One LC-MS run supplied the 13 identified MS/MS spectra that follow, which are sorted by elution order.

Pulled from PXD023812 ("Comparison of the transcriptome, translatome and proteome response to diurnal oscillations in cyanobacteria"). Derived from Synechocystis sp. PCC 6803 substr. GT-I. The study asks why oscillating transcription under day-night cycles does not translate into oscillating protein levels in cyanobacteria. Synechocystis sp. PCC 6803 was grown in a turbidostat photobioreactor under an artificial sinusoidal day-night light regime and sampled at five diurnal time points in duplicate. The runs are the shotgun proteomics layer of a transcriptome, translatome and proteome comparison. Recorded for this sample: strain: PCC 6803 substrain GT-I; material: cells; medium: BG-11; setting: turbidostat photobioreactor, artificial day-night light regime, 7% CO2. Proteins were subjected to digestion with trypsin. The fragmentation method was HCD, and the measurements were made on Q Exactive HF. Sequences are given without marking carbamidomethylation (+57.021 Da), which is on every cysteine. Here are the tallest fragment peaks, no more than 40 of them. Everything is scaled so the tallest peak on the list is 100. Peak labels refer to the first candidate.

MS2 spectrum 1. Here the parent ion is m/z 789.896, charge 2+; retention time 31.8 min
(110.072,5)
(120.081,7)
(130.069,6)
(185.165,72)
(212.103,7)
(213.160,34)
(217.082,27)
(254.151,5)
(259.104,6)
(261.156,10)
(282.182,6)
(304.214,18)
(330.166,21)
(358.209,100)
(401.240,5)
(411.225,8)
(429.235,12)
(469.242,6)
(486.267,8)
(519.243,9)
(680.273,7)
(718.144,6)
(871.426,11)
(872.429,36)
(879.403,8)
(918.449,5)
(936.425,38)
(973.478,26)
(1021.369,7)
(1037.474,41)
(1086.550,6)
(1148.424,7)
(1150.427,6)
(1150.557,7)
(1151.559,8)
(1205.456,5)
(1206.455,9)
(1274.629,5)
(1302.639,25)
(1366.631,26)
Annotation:
mz,ion
358.209,y3
185.165,a2
1037.474,y9
936.425,y8
872.429,y8-64
213.160,b2
217.082,internal SE
1366.631,y12
973.478,y9-64
1302.639,y12-64
330.166,internal SEL
429.235,b4
261.156,y2
519.243,y9^2+
1151.559,y10 isotope
486.267,y4
411.225,b4-18
879.403,y7
212.103,internal PN
1150.557,y10
469.242,y4-17
282.182,b3-18
401.240,a4
Interpretation: LVSELTGM[Oxidation]M[Oxidation]VQPNK
P(correct): 0.99
Mods: oxidation on M8 and oxidation on M9
Calculated mass: 1577.7793 Da

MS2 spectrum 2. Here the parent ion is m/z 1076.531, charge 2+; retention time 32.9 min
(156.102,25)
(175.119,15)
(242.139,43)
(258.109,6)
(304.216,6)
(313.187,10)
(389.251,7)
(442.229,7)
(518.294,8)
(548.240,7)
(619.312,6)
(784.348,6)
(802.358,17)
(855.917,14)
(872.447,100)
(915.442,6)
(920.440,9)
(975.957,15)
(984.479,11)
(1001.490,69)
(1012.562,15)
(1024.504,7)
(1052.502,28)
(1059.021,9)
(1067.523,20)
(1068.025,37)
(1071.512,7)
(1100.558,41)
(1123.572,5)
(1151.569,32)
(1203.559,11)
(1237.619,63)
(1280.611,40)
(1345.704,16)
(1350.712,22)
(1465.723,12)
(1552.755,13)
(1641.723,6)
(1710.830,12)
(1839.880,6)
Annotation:
mz,ion
872.447,y7
1001.490,y8
1237.619,y10
1100.558,y9
1280.611,b12
1068.025,parent-17^2+
1151.569,b11
1052.502,b10
1350.712,y11
1067.523,parent-18^2+
802.358,b8
975.957,y17-17^2+
175.119,y1
855.917,y15^2+
1552.755,y13
1710.830,y15
1465.723,y12
313.187,b3
920.440,y16^2+
518.294,y4
389.251,y3
442.229,b4
1024.504,a10
915.442,b9
258.109,internal QE
1839.880,y16
784.348,b8-18
619.312,y10^2+
1123.572,a11
Interpretation: ALQEGTSDIHVEPQEETLR
P(correct): 0.99
Mods: none
Calculated mass: 2151.0444 Da

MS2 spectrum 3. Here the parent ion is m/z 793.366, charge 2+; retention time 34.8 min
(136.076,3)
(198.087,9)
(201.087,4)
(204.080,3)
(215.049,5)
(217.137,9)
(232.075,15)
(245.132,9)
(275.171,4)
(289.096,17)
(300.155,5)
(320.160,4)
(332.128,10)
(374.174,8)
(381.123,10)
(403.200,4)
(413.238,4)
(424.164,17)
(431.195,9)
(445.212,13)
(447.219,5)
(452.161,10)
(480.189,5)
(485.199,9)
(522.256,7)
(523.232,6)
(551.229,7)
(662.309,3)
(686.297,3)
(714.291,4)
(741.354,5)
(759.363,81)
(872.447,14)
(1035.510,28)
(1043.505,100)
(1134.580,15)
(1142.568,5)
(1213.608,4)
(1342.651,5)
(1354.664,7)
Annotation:
mz,ion
759.363,y7
1035.510,y9
289.096,b3
424.164,a4
232.075,b2
1134.580,y10
872.447,y8
381.123,internal CGY
452.161,b4
485.199,internal PSQGD
1354.664,y12
551.229,b5
523.232,a5
741.354,y7-18
447.219,y4
480.189,internal CGYV
714.291,b6
275.171,y2
320.160,internal GYV
686.297,a6
136.076,imm(Y)
204.080,a2
662.309,y6
Interpretation: ACGYVYIPSQGDQK
P(correct): 0.99
Mods: only the fixed ones
Calculated mass: 1584.7242 Da
Probably co-isolated: IMEAVPANQLCGQR [z=2] - b2 245.132, b3 374.174, b4 445.212, y9 1043.505, y10 1142.568, y11 1213.608, y12 1342.651

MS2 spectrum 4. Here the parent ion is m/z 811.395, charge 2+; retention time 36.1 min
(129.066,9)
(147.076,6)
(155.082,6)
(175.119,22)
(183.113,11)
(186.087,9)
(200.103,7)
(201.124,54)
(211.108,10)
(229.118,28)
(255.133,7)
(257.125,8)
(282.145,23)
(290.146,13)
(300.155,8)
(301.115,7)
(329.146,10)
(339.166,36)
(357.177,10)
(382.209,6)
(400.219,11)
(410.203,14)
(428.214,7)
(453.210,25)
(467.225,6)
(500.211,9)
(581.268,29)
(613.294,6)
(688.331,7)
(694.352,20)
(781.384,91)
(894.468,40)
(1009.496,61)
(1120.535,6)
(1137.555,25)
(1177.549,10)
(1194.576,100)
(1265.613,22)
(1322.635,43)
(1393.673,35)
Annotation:
mz,ion
1194.576,y10
781.384,y6
1009.496,y8
201.124,a2
1322.635,y12
894.468,y7
339.166,b4-18
1393.673,y13
581.268,y4
229.118,b2
453.210,y3
1137.555,y9
282.145,b3-18
1265.613,y11
175.119,y1
694.352,y5
410.203,b5-18
290.146,y2
400.219,a5
211.108,b2-18
1177.549,y10-17
357.177,b4
186.087,internal GQ
129.066,internal AG
300.155,b3
257.125,internal AGQ
200.103,internal AGA
301.115,internal GQD
688.331,y13-18^2+
428.214,b5
1120.535,y9-17
467.225,b6-18
613.294,b7
Interpretation: EVAGAGQDISLQYDR
P(correct): 0.99
Mods: none
Calculated mass: 1620.7744 Da

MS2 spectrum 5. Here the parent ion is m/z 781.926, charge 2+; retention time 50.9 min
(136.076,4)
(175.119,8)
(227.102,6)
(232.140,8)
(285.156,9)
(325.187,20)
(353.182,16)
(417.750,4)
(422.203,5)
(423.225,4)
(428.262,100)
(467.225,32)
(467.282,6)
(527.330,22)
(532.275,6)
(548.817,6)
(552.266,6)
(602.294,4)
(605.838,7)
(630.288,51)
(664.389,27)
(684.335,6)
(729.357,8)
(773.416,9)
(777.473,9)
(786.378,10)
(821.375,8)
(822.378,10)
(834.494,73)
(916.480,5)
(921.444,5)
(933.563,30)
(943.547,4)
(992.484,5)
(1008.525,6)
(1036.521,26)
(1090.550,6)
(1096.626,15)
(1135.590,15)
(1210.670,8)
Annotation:
mz,ion
428.262,y4
834.494,y8
630.288,b6
467.225,b5
933.563,y9
664.389,y6
1036.521,b10
527.330,y5
325.187,a4
353.182,b4
1096.626,y10
1135.590,b11
786.378,b8
773.416,parent-17^2+
777.473,y7
285.156,internal GLN
1210.670,y11
232.140,y2
729.357,b7
175.119,y1
605.838,y11^2+
467.282,y9^2+
548.817,y10^2+
1008.525,a10
417.750,y8^2+
136.076,imm(Y)
602.294,a6
Interpretation: [Gln->pyro-Glu]-QAGLNYVGLHVPVGR
P(correct): 0.99
Mods: cyclisation to pyroglutamate on the N-terminus
Calculated mass: 1561.8365 Da

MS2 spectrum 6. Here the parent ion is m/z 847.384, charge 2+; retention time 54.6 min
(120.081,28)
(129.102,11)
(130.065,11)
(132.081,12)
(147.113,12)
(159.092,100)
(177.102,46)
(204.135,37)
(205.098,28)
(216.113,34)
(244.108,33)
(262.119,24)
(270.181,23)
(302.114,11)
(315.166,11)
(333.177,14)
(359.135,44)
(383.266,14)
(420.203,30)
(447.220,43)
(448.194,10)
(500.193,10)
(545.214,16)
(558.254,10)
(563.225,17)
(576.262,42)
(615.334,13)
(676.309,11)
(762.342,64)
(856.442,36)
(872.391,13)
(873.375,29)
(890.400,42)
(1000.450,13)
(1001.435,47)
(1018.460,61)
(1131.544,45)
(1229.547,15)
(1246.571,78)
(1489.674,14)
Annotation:
mz,ion
159.092,imm(W)
1246.571,y10
762.342,y6
1018.460,y8
1001.435,y8-17
177.102,a2
1131.544,y9
359.135,internal GWD
447.220,y4
890.400,y7
576.262,y5
204.135,y2
244.108,b3-18
420.203,a4
873.375,y7-17
205.098,b2
120.081,imm(F)
262.119,b3
563.225,b5
545.214,b5-18
1229.547,b10-18
1489.674,y12
333.177,y3
872.391,y7-18
1000.450,y8-18
147.113,y1
302.114,internal WD
676.309,b6
129.102,y1-18
315.166,y3-18
558.254,y5-18
448.194,b4
Interpretation: GFGWDIQQWENEGK
P(correct): 0.99
Mods: none
Calculated mass: 1692.7532 Da
Probably co-isolated: GLVIIGVPCNQFGAQEPGSPEEIK [z=3] - b3 270.181, b4 383.266, y5 615.334, y8 856.442

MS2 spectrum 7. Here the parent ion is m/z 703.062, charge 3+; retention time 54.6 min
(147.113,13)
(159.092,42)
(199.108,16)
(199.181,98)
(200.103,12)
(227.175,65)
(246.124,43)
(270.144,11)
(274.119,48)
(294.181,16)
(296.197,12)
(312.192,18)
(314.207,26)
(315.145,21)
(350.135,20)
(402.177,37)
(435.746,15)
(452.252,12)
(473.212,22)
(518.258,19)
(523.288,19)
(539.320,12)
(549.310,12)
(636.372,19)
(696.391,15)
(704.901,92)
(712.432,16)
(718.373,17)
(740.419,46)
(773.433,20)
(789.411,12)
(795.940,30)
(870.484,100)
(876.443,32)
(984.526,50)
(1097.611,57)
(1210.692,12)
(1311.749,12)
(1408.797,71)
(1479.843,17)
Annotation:
mz,ion
870.484,y8
199.181,a2
704.901,y13^2+
1408.797,y13
227.175,b2
1097.611,y10
984.526,y9
274.119,internal SW
740.419,y14^2+
246.124,internal SW-28
159.092,imm(W)
402.177,internal SWQ
795.940,y15-17^2+
314.207,b3
473.212,internal SWQA
315.145,internal WQ
773.433,y7
636.372,y6
523.288,y5
312.192,internal PTI
1479.843,y14
199.108,internal PT
294.181,y2
435.746,y8^2+
696.391,y13-17^2+
147.113,y1
296.197,b3-18
1210.692,y11
452.252,y4
200.103,internal QA
539.320,internal PTILN
1311.749,y12
549.310,y10^2+
270.144,internal APT
Interpretation: ILSWQAPTILNPHLATGFK
P(correct): 0.99
Mods: none
Calculated mass: 2106.1626 Da
Probably co-isolated: GEYLSGSQLDALSATVAEGNK [z=3] - b3 350.135, y5 518.258, y7 718.373, y8 789.411, y9 876.443

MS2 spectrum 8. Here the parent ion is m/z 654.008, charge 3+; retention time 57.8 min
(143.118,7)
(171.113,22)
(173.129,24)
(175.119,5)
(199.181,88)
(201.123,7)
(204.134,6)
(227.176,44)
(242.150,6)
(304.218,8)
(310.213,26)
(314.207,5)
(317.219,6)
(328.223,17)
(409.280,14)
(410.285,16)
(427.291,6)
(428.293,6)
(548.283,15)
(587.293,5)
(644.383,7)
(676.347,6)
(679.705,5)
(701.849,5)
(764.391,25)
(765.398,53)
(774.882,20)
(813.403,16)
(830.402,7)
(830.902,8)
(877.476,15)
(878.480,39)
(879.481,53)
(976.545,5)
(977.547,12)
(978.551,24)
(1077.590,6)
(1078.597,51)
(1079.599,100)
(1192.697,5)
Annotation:
mz,ion
171.113,b2
774.882,y12^2+
813.403,y6
548.283,y4
830.902,y13-17^2+ isotope
143.118,a2
830.402,y13-17^2+
676.347,y5
175.119,y1
587.293,y9^2+
Interpretation: VALQFLDNFVHQPFER
P(correct): 0.90
Mods: none
Calculated mass: 1959.0003 Da

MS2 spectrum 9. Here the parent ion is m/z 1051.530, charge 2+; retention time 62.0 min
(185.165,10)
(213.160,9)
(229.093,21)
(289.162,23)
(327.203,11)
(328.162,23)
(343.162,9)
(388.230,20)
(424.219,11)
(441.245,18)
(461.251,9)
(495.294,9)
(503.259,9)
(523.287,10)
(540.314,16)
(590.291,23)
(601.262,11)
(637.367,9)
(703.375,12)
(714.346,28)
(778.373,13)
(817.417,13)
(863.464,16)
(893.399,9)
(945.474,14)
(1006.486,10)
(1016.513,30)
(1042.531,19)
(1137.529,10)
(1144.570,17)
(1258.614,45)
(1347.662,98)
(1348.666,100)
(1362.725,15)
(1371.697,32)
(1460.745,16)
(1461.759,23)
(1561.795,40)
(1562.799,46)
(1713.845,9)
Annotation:
mz,ion
1258.614,y12
1371.697,y13
1016.513,y10
714.346,b6-17
328.162,internal QAQ
289.162,y3
590.291,y6
388.230,y4
1042.531,parent-18^2+
1144.570,y11
945.474,y9
817.417,y8
703.375,y7
601.262,b5-17
1713.845,y16
343.162,internal LDN
503.259,y5
Interpretation: QFLDNLLNQAQNLSDVGGR
P(correct): 0.99
Mods: none
Calculated mass: 2101.0552 Da

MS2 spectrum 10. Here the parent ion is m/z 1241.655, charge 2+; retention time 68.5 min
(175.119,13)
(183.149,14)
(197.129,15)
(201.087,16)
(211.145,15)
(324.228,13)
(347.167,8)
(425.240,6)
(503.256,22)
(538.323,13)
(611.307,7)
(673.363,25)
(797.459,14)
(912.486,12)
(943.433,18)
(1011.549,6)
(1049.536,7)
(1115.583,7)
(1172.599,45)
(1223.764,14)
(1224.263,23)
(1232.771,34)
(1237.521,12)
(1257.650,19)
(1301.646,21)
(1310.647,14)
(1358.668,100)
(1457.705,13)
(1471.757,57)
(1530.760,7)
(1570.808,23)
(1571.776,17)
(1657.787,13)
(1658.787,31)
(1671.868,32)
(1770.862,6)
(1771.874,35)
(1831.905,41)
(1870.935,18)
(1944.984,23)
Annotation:
mz,ion
1358.668,y16
1471.757,y17
1172.599,y14
1831.905,y20
1671.868,y19
673.363,y7
1570.808,y18
1944.984,y21
503.256,y5
1301.646,y15
197.129,internal VP
211.145,internal PI
183.149,internal PI-28
175.119,y1
324.228,internal PIL
538.323,b5
912.486,b8
347.167,y3
1115.583,y13
425.240,b4
1011.549,b9
Interpretation: LDVPILCTVIGEGGSGGALGIGVGDR
P(correct): 0.99
Mods: only the fixed ones
Calculated mass: 2481.2897 Da

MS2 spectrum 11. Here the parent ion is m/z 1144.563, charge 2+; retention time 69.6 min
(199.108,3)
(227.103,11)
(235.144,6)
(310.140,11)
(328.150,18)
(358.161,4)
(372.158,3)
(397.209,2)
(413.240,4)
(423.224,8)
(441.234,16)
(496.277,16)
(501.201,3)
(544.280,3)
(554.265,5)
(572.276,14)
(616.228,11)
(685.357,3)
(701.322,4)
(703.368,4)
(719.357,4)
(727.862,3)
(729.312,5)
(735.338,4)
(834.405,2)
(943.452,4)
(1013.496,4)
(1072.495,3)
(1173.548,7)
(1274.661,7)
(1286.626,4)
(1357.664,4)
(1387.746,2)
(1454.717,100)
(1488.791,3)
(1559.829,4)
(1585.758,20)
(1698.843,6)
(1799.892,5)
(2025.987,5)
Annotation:
mz,ion
1454.717,y12
1585.758,y13
328.150,internal PET
441.234,internal PETL
572.276,internal PETLM
227.103,internal PE
310.140,internal PET-18
1173.548,y9
235.144,a2
1698.843,y14
1799.892,y15
2025.987,y17
1286.626,y10
701.322,y5
1357.664,y11
943.452,y7
703.368,b6
1013.496,y17^2+
199.108,internal PE-28
685.357,b6-18
727.862,y12^2+
1072.495,y8
834.405,b7
Interpretation: YVPETLMPALTELEEAYYR
P(correct): 0.99
Mods: none
Calculated mass: 2287.1082 Da

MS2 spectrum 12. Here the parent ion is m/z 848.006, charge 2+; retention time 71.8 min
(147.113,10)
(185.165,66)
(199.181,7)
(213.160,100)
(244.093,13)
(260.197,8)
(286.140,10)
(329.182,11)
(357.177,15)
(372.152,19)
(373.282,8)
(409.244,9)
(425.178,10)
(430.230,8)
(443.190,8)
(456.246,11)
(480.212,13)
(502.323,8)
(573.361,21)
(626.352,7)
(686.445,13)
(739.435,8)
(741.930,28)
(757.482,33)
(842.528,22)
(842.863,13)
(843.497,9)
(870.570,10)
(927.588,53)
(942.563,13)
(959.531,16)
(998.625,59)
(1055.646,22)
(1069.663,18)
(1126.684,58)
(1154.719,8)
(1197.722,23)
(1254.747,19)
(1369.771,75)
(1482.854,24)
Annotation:
mz,ion
1055.646,y10
942.563,y9
147.113,y1
843.497,y8
1154.719,y11
199.181,a2
Interpretation: LLGEQVIVLVDALQGK
P(correct): 0.90
Mods: none
Calculated mass: 1693.9978 Da

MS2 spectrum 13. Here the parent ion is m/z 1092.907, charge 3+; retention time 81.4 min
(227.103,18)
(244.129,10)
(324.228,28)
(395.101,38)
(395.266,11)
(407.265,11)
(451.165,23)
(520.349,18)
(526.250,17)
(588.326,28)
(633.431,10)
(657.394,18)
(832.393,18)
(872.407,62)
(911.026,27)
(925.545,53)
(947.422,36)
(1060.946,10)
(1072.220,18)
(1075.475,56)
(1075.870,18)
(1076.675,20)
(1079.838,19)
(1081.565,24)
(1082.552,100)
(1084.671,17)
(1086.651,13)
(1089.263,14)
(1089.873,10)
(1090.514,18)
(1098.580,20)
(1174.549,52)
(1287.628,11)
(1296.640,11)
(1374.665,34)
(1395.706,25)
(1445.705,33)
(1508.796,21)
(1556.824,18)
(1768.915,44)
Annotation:
mz,ion
1075.475,y8
1174.549,y9
1768.915,y15
947.422,y7
1374.665,y11
1445.705,y12
588.326,y4
324.228,internal LPL
1395.706,b15
1508.796,b16
1098.580,b12
227.103,internal PE
832.393,y6
395.266,internal ALPL
1287.628,y10
244.129,b3
Interpretation: TAAISALGELGNPEALPLLASLVQDEDWQVR
P(correct): 0.90
Mods: none
Calculated mass: 3275.7038 Da